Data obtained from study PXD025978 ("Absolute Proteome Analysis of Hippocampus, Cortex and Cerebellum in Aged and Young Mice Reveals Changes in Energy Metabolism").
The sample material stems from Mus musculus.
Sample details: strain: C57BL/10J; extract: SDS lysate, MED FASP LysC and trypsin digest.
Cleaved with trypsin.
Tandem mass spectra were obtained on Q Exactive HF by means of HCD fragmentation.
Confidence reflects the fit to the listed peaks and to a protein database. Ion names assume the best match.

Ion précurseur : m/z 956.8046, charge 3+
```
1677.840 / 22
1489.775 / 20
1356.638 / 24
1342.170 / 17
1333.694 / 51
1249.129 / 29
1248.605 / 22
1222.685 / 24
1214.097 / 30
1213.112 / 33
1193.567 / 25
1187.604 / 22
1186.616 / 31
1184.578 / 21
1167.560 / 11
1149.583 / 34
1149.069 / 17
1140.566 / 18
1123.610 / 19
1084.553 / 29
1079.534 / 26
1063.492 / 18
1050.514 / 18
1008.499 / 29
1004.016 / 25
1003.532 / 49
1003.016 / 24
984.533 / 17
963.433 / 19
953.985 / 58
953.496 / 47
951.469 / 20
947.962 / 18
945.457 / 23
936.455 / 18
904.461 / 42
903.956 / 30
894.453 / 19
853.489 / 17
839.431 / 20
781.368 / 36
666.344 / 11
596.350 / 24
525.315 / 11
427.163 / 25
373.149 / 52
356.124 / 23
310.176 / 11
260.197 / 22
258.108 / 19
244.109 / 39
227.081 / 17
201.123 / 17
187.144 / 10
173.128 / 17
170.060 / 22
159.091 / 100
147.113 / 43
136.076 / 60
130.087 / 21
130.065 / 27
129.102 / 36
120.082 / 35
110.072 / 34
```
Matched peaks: 110.072: imm. H | 120.082: imm. F | 129.102: y1-H2O | 130.087: y1-NH3 | 136.076: imm. Y | 147.113: y1 | 159.091: imm. W | 244.109: b2 | 258.108: int(GEA) | 260.197: y2 | 373.149: b3 | 525.315: y5 | 596.350: y6 | 839.431: y16 2+ | 853.489: y8 | 903.956: y17 2+ | 904.461: y17 2+ isotope | 953.496: y18 2+ | 963.433: b9 | 984.533: y9 | 1003.016: y19 2+ | 1084.553: y20 2+ | 1140.566: y21-NH3 2+ | 1149.069: y21 2+ | 1184.578: y22 2+ | 1186.616: y11 | 1213.112: y23 2+ | 1248.605: y24 2+ | 1333.694: y12 | 1489.775: y14 | 1677.840: y16
Assignment: WGEAGAEYVVESTGVFTTMEKAGAHLK - confident
Modified residues: none; Mass error: +4.2 ppm; Share of listed intensity explained: 56%; Backbone bonds with an ion: 19 of 26; Neutral mass: 2867.392 Da; Order taken from the database: W1-G2, S12-T13, G14-V15, E20-K21, G23-H25